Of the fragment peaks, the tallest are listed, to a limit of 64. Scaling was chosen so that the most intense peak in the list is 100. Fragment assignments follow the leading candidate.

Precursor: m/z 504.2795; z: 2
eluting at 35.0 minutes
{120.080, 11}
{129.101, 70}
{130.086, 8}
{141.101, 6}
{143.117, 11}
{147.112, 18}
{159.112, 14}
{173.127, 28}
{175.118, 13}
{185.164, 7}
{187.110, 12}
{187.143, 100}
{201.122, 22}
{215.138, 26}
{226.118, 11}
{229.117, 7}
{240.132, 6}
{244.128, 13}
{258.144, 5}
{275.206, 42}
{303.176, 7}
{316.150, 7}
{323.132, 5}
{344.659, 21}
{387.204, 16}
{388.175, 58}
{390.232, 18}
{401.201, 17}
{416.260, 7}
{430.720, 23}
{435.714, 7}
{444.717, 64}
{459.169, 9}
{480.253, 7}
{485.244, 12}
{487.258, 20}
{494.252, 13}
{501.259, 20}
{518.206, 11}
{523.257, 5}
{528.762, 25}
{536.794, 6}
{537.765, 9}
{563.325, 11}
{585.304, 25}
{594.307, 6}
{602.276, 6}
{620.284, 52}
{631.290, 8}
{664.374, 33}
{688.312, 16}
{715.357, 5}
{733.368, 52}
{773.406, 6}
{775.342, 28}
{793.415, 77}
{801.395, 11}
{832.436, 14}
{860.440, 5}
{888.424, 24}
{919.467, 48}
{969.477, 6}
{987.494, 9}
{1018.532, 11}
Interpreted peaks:
175.118  y_1
303.176  y_2
416.260  y_3
563.325  y_4
664.374  y_5
793.415  y_6
215.138  b_2
187.143  a_2
120.080  Imm-F
Candidate sequences:
* TLETFIQR (0.99)
Mods: none; Chemical formula: C45H74N12O14; Monoisotopic mass: 1006.5447 Da; Explained intensity: 22%; From protein: phospholipase A2 (ipla-3, G5EGD6); Residues: 797-804; Protein's organism: Caenorhabditis elegans; Order not fixed by the main ion series: T1-L2

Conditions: The sample was obtained from Caenorhabditis elegans. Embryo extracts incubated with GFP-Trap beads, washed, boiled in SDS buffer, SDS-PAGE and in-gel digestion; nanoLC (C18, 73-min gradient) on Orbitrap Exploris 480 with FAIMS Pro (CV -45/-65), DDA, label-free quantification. Sample details: material: embryos; treatment: heat stress (26 °C); extract: GFP-Trap immunoprecipitation. Protease for the digest: trypsin. The instrument was Orbitrap Exploris 480, and the fragmentation method was HCD.